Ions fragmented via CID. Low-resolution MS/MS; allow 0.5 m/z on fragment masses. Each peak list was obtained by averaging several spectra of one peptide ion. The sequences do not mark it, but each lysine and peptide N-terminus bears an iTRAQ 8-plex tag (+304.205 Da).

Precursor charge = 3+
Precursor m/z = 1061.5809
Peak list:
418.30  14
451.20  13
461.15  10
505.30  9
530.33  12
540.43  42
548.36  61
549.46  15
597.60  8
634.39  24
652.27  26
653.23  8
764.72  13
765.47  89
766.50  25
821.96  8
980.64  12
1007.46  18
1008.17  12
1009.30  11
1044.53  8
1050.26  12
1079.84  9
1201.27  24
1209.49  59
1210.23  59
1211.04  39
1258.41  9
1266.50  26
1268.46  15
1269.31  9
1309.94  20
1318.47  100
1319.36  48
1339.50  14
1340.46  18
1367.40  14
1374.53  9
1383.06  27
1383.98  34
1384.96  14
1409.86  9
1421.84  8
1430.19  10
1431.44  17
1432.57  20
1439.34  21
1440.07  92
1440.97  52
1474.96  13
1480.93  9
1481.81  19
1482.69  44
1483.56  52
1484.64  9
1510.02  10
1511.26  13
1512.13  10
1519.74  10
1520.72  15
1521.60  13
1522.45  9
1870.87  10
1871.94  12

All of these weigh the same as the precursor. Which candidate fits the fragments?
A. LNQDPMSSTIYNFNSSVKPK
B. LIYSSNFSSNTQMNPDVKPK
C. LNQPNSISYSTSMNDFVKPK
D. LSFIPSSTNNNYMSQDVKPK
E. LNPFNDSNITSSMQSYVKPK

Select D (LSFIPSSTNNNYMSQDVKPK).

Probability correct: 99%
Ions assigned:
1318.47: b(18)++
765.47: b(4)
548.36: y(2)
1209.49: y(16)++
540.43: y(4)++
1383.06: y(19)++
652.27: b(3)
1266.50: y(17)++
766.50: b(4) isotope
634.39: b(3)-H2O
549.46: y(2) isotope
418.30: b(1)
451.20: y(1)
530.33: y(2)-H2O
980.64: y(3)
1079.84: y(4)
505.30: b(2)
1409.86: y(7)
653.23: b(3) isotope
821.96: b(12)++